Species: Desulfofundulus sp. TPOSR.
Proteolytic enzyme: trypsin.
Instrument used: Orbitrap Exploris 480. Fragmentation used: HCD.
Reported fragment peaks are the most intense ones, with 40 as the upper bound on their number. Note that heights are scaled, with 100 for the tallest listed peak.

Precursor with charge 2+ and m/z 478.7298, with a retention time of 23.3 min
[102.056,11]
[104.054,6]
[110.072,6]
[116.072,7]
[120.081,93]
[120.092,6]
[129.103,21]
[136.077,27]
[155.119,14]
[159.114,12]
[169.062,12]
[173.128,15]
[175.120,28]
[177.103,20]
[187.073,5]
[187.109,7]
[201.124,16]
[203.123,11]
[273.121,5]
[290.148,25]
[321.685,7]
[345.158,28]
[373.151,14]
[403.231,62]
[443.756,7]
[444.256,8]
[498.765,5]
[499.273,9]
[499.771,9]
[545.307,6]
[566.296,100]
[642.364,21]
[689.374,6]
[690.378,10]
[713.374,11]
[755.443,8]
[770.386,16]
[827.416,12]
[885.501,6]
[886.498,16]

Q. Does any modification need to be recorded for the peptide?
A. None.

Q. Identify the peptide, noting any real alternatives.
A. EGGFYLDR
Chance of being right: 0.99

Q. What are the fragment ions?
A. y1 (175.120) | y2 (290.148) | y3 (403.231) | y4 (566.296) | y5 (713.374) | y6 (770.386) | y7 (827.416) | b2 (187.073) | y2-NH3 (273.121) | b2-H2O (169.062) | b4-H2O (373.151) | a1 (102.056) | immonium F (120.081) | immonium Y (136.077)

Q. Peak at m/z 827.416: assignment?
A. You are looking at y7 at m/z 827.416, which corresponds to the last 7 residues (GGFYLDR), charge 1+.

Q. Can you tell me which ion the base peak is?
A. m/z 566.296 corresponds to y4, i.e. the last 4 residues (YLDR), charge 1+.

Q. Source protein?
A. S-layer homology domain-containing protein (SAMN02745219_02076, A0A1M6HQC9, Desulfofundulus thermosubterraneus), residues 782 to 789.